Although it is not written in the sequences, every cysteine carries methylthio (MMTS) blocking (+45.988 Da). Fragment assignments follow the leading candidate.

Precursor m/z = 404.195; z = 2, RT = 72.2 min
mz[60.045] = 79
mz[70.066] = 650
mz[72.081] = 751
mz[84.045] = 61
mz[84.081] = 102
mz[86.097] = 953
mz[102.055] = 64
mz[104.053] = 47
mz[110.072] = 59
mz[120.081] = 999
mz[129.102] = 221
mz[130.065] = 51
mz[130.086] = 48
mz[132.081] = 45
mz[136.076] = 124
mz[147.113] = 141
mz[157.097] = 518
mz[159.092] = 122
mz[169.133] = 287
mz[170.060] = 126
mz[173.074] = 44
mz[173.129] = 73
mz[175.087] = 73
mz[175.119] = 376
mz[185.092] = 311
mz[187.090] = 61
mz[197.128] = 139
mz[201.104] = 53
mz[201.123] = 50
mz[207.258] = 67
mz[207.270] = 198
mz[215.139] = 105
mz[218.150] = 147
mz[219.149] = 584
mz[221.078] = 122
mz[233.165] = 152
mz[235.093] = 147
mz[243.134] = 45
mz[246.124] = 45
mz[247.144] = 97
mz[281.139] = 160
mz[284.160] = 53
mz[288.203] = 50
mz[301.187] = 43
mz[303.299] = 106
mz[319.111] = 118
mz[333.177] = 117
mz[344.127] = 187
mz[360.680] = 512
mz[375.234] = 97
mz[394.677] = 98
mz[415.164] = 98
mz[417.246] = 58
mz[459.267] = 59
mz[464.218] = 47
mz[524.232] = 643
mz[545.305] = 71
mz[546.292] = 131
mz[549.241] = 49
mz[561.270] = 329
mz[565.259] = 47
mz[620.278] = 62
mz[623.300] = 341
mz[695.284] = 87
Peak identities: 60.045 [a1], 70.066 [Imm-P], 72.081 [Imm-V], 86.097 [Imm-L/I], 157.097 [a2], 169.133 [internal PV-28], 173.129 [internal SL-28], 175.119 [y1], 185.092 [b2], 197.128 [internal PV], 201.123 [internal SL], 284.160 [b3], 288.203 [y2], 360.680 [y6^2], 375.234 [y3], 524.232 [y4], 623.300 [y5]
Peptide: SPVCSLR
Est. probability: 99%
PTMs: only the fixed ones | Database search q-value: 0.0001 | Protein: Exosome complex component RRP46 (Exosc5, Q9CRA8) | Organism: Mus musculus

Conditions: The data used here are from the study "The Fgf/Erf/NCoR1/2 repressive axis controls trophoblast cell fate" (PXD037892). Source species: Mus musculus. The study asks how Fgf/Erk signalling inhibition in mouse trophoblast stem cells turns the repressor Erf into a partner of the NCoR1/2 co-repressor complex to drive differentiation. Flag-tagged Erf or Tbl1x was pulled down from nuclear extracts of PD0325901-treated cells and interactors were identified by mass spectrometry. These two runs are Tbl1x-3xFlag pull-downs after PD treatment. Proteins were subjected to digestion with trypsin. The technique used to fragment the peptides was HCD.